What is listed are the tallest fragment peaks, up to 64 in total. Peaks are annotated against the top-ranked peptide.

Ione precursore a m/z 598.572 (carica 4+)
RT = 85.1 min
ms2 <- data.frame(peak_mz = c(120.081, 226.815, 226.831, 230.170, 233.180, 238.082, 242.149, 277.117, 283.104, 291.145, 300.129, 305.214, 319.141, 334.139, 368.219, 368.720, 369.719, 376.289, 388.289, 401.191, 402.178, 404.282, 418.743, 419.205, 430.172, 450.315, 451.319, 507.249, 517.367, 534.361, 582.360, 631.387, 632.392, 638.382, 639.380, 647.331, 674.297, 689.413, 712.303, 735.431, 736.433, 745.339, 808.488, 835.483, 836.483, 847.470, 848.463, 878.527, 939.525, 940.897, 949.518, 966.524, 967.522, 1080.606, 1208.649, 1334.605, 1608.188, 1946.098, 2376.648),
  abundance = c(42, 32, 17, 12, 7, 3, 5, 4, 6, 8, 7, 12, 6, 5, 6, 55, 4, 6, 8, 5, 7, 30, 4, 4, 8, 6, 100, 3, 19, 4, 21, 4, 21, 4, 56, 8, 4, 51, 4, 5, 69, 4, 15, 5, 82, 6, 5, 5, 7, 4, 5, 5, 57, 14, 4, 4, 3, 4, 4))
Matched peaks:
  451.319 y1+
  582.360 y2+
  639.380 y3+
  736.433 y4+
  368.720 y4++
  404.282 b1+
  517.367 b2+
  632.392 b3+
  689.413 b4+
  836.483 b5+
  967.522 b6+
  1080.606 b7+
  847.470 y5-H2O+
  647.331 y10-H2O++
  949.518 b6-H2O+
  376.289 a1+
  808.488 a5+
  939.525 a6+
  242.149 internal-IQ
  277.117 internal-FE
  300.129 internal-QGGG
  319.141 internal-GGGF
  334.139 internal-GFE
  120.081 F immonium
  305.214 whole tag
Peptide call: [TMTpro]-VIN[Deamidated]GFMIQGGGFEPGMK[TMTpro] (confidence 0.99)
Modified residues: a TMTpro tag on the N-terminus, deamidation on N3 and a TMTpro tag on K17
Chemical formula: C96[13C]14H173N21[15N]4O29S2
Calculated monoisotopic mass: 2390.2624 Da
Explained intensity: 77%
Cleavages seen: 11 of 16
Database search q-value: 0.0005
Order not shown by the fragments: Q8-E13

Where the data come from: For digestion, trypsin was used. Which instrument? Orbitrap Fusion Lumos.